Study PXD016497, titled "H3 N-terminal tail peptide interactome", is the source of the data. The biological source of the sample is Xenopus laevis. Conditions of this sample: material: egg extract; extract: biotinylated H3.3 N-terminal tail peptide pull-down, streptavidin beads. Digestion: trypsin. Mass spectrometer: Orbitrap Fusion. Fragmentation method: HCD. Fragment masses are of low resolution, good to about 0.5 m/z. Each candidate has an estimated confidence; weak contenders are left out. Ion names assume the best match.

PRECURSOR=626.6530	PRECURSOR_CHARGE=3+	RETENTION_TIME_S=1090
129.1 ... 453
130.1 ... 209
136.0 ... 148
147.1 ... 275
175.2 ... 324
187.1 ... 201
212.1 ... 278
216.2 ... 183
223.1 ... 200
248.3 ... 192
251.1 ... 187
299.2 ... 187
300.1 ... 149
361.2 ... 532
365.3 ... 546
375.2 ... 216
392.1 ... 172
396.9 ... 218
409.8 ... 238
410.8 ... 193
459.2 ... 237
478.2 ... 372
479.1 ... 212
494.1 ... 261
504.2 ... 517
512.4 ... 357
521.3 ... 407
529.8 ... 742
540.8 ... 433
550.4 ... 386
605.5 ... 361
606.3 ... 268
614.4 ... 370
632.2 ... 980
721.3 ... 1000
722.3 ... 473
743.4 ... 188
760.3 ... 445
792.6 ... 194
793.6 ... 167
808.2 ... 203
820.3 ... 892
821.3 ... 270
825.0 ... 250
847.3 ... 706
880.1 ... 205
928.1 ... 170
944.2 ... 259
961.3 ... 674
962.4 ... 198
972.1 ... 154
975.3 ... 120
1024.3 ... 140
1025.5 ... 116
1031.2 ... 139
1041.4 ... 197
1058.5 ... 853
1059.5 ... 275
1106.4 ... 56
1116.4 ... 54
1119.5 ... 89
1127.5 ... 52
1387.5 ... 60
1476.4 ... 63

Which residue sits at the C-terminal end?
Arginine [R].

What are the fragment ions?
* 175.2 = y_1+
* 361.2 = b_6++
* 375.2 = y_3+
* 459.2 = b_8++
* 478.2 = b_4+
* 504.2 = y_4+
* 529.8 = y_9++
* 632.2 = y_5+
* 721.3 = b_6+
* 722.3 = b_6+ isotope
* 760.3 = y_6+
* 820.3 = b_7+
* 821.3 = b_7+ isotope
* 847.3 = y_7+
* 961.3 = y_8+
* 962.4 = y_8+ isotope
* 1041.4 = y_9-NH3+
* 1058.5 = y_9+
* 1059.5 = y_9+ isotope

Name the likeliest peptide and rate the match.
VQHIQDVPNSQQETVR (99%)

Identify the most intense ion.
The peak at m/z 721.3 is assigned to b_6+, which represents the first 6 residues (VQHIQD), charge 1+.

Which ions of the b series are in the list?
b4, b6, b7 and b8.